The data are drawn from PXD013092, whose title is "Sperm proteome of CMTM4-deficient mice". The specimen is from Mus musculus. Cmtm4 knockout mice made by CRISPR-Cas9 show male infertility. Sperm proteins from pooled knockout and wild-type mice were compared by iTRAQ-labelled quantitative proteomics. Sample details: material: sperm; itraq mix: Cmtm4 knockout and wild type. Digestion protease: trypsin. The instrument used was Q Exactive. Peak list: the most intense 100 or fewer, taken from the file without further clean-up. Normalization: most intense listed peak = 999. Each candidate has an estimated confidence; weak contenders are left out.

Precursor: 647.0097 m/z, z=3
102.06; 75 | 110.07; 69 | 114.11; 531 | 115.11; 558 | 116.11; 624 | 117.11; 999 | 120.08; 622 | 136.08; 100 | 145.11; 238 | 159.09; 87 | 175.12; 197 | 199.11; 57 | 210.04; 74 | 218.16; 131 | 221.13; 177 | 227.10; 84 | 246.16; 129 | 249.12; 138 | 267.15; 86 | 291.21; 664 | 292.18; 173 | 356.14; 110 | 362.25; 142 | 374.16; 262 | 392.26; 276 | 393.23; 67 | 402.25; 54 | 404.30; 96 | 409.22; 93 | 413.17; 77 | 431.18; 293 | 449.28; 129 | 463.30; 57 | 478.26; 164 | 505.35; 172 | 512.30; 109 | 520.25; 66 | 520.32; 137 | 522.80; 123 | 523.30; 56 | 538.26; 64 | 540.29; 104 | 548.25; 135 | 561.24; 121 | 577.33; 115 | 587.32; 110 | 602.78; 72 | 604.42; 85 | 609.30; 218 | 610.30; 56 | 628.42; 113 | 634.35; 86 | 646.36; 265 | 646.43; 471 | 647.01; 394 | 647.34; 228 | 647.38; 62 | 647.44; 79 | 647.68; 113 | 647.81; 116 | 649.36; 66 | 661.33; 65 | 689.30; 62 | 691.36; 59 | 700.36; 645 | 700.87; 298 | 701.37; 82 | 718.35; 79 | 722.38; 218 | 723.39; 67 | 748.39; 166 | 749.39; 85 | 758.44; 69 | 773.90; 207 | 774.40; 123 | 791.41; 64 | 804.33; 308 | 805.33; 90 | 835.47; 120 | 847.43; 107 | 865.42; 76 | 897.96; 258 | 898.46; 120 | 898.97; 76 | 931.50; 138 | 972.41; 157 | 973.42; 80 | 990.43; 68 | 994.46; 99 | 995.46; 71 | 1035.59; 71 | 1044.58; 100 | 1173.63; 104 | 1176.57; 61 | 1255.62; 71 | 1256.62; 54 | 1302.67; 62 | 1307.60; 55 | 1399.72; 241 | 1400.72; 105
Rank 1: no confident match
Neutral mass: 1938.007 Da